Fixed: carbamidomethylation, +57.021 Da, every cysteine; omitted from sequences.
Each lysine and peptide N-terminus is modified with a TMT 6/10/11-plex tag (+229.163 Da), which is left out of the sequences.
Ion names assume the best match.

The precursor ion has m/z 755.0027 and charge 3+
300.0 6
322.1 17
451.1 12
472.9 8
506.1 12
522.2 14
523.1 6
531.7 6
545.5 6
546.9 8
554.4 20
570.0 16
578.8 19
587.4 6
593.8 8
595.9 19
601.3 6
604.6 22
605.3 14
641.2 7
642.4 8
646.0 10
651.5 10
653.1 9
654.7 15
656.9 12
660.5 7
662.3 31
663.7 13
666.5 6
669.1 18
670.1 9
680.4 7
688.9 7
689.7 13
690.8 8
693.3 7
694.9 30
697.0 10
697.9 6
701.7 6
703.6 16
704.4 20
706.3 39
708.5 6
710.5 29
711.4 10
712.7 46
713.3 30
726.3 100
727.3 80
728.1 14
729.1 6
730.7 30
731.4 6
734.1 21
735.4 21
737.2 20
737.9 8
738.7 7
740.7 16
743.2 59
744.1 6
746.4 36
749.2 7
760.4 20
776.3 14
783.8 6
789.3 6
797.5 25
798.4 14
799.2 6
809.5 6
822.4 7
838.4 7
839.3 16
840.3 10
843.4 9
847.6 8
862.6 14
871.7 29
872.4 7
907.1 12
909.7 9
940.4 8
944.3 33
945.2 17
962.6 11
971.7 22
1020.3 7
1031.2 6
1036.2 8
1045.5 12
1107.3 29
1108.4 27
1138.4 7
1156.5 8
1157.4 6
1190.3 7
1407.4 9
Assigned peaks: y2+ +FR 322.1, y3+ +E 451.1, y4+ +A 522.2, y5+ +M[Oxidation] 669.1, y6+ +G 726.3, y7+ +L 839.3, y8+ +T 940.4, y10+ +TD 1156.5, y10++ 578.8, y11++ +Y 660.5, y12++ +F 734.1, b6+ 944.3, b7+ +Y 1107.3, b8++ +T 604.6, b9++ +D 662.3, b10++ +T 712.7, b13++ +LGM[Oxidation] 871.7, b14++ +A 907.1, b15++ +E 971.7, b8-H2O+ 1190.3, b8-H2O++ 595.9, b10-H3PO4++ 663.7, b11-H2O++ 760.4, y4+ M+1 523.1, y5+ M+1 670.1, y7+ M+1 840.3, b6+ M+1 945.2, y10+ M+1 1157.4
Candidates, best first:
#1 TQS[Phospho]GNFYTDTLGM[Oxidation]AEFR (80%)
#2 T[Phospho]QSGNFYTDTLGM[Oxidation]AEFR (20%)
These differ only in where the modification sits.
Protein match: Liprin-beta-2 (PPFIBP2, Q8ND30)
Residues: 510-526
Organism: Homo sapiens
Precursor neutral mass: 2261.986 Da

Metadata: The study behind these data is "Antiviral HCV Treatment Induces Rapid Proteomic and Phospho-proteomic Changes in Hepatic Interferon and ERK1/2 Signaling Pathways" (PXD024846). Organism: Homo sapiens. Experimental condition: material: liver biopsy; clinical group: chronic hepatitis C virus infection; treatment: before and after direct-acting antiviral therapy mixed in TMT plex. These spectra were measured on Orbitrap Fusion. Fragment tolerance: 0.5 m/z.